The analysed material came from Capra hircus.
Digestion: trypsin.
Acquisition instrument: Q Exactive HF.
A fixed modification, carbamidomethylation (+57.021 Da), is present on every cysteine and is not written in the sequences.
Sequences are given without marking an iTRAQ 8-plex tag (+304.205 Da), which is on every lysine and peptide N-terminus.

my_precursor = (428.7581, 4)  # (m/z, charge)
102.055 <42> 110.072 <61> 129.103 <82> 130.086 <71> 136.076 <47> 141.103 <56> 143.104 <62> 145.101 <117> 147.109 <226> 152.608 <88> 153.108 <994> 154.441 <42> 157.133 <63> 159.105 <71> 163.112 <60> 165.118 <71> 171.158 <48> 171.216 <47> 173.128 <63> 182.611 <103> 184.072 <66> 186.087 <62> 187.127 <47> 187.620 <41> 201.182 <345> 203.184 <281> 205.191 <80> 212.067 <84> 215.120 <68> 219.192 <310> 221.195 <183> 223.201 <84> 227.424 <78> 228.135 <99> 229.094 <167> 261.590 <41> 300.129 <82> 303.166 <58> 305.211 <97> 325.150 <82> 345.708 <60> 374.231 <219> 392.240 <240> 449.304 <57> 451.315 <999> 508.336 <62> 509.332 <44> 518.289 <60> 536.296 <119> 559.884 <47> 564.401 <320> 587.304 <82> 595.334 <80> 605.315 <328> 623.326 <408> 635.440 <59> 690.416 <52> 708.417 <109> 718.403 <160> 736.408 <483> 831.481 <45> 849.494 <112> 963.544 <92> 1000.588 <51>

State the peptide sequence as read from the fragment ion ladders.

Precursor m/z 428.7581 at 4+ works out to 1711.003 Da neutral mass.

Start at 19.018 (water plus a proton) and follow the y series from the C-terminus:
y1 451.315: +432.297 = K(+304.21)
y2 564.401: +113.086 = L/I
y3 635.440: +71.039 = A
Delta (MH+ - last y): 1076.57 = a gap (residues unknown)

The b-ion series, read from the N-terminus, with a start of 1.007 (one proton):
b1 392.240: +391.233 = S with the terminal +304.21
b3 536.296: +144.056 = a gap that may be G + S (this step gives no order)
b4 623.326: +87.030 = S
b5 736.408: +113.082 = L/I
b6 849.494: +113.086 = L/I
b7 963.544: +114.050 = N

Between the cleavages of b 963.544 and y 635.440, by the precursor mass: 114.03 = N

That gives S(144.056 Da)SLLNNALK; these steps do not settle the rest. L is written for L/I.

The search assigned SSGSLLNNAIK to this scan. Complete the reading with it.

Gap 144.056 -> SG (144.053)
Whole peptide: calculated 1711.009 Da, measured 1711.003.

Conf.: 0.99
Ion assignments: 451.315: y1 | 736.408: b5 | 623.326: b4 | 605.315: b4-H2O | 564.401: y2 | 392.240: b1 | 718.403: b5-H2O | 536.296: b3 | 849.494: b6 | 708.417: a5 | 305.211: tag ion | 963.544: b7 | 300.129: int(NNA) | 595.334: a4 | 518.289: b3-H2O | 635.440: y3 | 831.481: b6-H2O